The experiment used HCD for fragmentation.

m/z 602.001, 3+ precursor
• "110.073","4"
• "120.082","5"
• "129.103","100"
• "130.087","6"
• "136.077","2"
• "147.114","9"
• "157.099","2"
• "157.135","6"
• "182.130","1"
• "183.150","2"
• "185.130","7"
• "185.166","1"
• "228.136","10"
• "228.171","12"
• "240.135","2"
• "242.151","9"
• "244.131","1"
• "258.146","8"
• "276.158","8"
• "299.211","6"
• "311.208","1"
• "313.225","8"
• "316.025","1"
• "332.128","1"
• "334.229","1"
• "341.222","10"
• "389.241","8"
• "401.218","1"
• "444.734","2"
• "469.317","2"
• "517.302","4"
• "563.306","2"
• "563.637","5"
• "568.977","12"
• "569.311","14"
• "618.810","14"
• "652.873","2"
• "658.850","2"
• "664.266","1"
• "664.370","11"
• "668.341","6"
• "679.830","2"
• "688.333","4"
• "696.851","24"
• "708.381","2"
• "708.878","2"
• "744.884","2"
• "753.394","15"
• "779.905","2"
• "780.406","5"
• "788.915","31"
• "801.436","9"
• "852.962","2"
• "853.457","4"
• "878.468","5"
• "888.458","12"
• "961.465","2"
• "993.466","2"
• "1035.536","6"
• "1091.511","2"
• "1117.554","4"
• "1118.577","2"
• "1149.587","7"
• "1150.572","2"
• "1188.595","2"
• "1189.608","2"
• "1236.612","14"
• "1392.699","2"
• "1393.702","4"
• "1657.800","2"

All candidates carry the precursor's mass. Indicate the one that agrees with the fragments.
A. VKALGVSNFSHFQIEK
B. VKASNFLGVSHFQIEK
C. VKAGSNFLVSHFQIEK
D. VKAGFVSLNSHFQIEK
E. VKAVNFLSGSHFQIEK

Chosen: A (VKALGVSNFSHFQIEK).

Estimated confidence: confident, 99%
Ions assigned: 147.114 -> y1; 276.158 -> y2; 389.241 -> y3; 517.302 -> y4; 664.370 -> y5; 801.436 -> y6; 401.218 -> y6 2+; 888.458 -> y7; 444.734 -> y7 2+; 1035.536 -> y8; 1149.587 -> y9; 1236.612 -> y10; 618.810 -> y10 2+; 668.341 -> y11 2+; 1392.699 -> y12; 696.851 -> y12 2+; 753.394 -> y13 2+; 788.915 -> y14 2+; 852.962 -> y15 2+; 568.977 -> y15 3+; 228.171 -> b2; 299.211 -> b3; 469.317 -> b5; 708.381 -> b13 2+; 129.103 -> y1-H2O; 130.087 -> y1-NH3; 258.146 -> y2-H2O; 688.333 -> y12-NH3 2+; 744.884 -> y13-NH3 2+; 779.905 -> y14-H2O 2+; 780.406 -> y14-NH3 2+; 157.099 -> GV internal; 157.135 -> AL-CO internal; 185.130 -> AL internal; 242.151 -> QI internal; 244.131 -> GVS internal; 313.225 -> KAL internal; 341.222 -> ALGV internal; 110.073 -> immonium H; 120.082 -> immonium F; 569.311 -> y15 3+ 13C; 708.878 -> b13 2+ 13C; 853.457 -> y15 2+ 13C